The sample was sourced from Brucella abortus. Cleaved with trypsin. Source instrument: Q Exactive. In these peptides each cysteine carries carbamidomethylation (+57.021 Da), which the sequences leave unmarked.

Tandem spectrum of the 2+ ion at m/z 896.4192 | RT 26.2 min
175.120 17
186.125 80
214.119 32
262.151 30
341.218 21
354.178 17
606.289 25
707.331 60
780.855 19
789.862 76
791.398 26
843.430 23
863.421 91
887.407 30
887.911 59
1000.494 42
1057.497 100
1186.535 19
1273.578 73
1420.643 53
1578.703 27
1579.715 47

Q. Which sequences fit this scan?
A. NVGTFSEGHGVTTNESR
Certainty: 0.99

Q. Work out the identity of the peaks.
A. y1 = 175.12 | y2 = 262.15 | y6 = 707.33 | y8 = 863.42 | y9 = 1000.49 | y10 = 1057.50 | y12 = 1273.58 | y13 = 1420.64 | y15 = 1578.70 | y15++ = 789.86 | b2 = 214.12 | b6 = 606.29 | b12 = 1186.54 | y15-H2O++ = 780.86 | b4-H2O = 354.18 | a2 = 186.13 | prec-H2O++ = 887.41 | prec-NH3++ = 887.91 | y15 isotope = 1579.72

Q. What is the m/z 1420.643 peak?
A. The identity of the m/z 1420.643 peak is y13: the last 13 residues (FSEGHGVTTNESR), charge 1+.

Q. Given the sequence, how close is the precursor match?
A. Expected m/z 896.4165; deviation +3.1 ppm.

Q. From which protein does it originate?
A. nitrate reductase (quinone) (narG, Q577B4), residues 15 to 31.

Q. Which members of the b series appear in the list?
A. b2, b6 and b12.